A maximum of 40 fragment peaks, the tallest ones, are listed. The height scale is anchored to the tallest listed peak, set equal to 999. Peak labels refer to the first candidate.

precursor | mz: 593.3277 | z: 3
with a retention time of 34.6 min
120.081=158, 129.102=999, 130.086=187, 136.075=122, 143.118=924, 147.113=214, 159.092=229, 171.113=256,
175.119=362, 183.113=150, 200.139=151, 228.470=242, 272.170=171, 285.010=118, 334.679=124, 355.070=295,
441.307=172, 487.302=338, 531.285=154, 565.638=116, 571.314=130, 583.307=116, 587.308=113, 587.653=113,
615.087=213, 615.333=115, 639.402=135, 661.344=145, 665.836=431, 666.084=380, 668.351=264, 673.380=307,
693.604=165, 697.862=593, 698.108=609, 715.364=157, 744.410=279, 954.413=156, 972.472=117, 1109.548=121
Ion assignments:
y1 +R: 175.119
y4 +VQE: 531.285
y5 +H: 668.351
y5++: 334.679
b6: 639.402
b11-H2O++: 615.333
parent-NH3+++: 587.653
Best candidate: RAILGQQETLHVQER
ID confidence: 90%
Alternative assignments: none found
Theoretical neutral mass: 1776.9595 Da | Error: +1.0 ppm | Intensity explained: 12% | Bond coverage: 4 of 14 | Source protein: Mitochondrial adenyl nucleotide antiporter SLC25A23 (SLC25A23, Q9BV35) | Observed mass: 1776.961 Da | Residues whose order the peaks leave open: R1-Q6, Q7-L10, V12-E14

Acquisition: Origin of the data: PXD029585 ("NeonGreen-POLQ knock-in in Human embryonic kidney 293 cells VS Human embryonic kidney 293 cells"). The origin of the sample is Homo sapiens. Recorded for this sample: strain: HEK-293T; material: nuclear extract; extract: mNeonGreen-Trap immunoprecipitation. Digestion was done with trypsin. Precursors were fragmented using HCD; instrument: Orbitrap Exploris 480.